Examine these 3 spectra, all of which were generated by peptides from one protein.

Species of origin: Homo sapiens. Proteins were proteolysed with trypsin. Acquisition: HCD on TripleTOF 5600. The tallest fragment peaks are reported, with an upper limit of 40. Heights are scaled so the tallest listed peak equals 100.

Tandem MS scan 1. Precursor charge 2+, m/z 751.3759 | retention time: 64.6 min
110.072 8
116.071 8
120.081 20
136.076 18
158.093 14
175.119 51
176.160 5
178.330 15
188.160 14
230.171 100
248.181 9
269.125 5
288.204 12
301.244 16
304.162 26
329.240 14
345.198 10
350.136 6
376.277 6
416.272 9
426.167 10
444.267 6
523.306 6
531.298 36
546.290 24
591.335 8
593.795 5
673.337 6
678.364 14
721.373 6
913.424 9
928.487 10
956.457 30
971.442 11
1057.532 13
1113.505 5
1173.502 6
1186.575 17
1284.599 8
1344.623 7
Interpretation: (tmt)-VSDFYDIEER (99%)
Matched peaks:
Imm-F 120.081
Imm-Y 136.076
y(1)-17 158.093
y(1) 175.119
whole tag 230.171
a(1) 301.244
y(2) 304.162
b(1) 329.240
internal-SDF 350.136
b(2) 416.272
internal-DFY 426.167
b(3) 531.298
y(4) 546.290
b(4) 678.364
b(6) 956.457
y(7) 971.442
y(9) 1173.502

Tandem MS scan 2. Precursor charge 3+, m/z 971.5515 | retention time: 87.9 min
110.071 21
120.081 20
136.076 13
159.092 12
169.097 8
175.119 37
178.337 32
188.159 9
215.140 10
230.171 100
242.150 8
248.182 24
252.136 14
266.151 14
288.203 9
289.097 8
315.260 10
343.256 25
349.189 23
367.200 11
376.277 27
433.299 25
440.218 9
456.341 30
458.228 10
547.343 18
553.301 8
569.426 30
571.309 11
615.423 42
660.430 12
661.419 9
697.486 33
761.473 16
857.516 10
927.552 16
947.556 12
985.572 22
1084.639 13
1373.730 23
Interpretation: (tmt)-LLLQC(cam)QVSSDPPATIIWTLNGK(tmt) (99%)
Matched peaks:
Imm-W 159.092
internal-PA 169.097
internal-TI 215.140
whole tag 230.171
internal-LQ 242.150
internal-PPA 266.151
internal-QC(cam) 289.097
a(1) 315.260
b(1) 343.256
internal-PPAT 367.200
y(1) 376.277
y(2) 433.299
b(2) 456.341
y(3) 547.343
b(3) 569.426
y(4) 660.430
b(4) 697.486
y(5) 761.473
b(5) 857.516
y(6) 947.556
b(6) 985.572
b(7) 1084.639
b(10) 1373.730

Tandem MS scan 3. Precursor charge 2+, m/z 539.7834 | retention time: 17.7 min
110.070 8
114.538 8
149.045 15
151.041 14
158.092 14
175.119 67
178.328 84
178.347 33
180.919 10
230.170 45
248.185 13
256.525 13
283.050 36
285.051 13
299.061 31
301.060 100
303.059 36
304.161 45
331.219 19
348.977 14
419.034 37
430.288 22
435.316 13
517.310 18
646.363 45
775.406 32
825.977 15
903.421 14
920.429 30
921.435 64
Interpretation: (tmt)-TVSEEER (99%)
Matched peaks:
y(1)-17 158.092
y(1) 175.119
whole tag 230.170
y(2) 304.161
b(1) 331.219
b(2) 430.288
b(4) 646.363
b(5) 775.406

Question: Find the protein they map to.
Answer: Myosin light chain kinase, smooth muscle (MYLK, Q15746).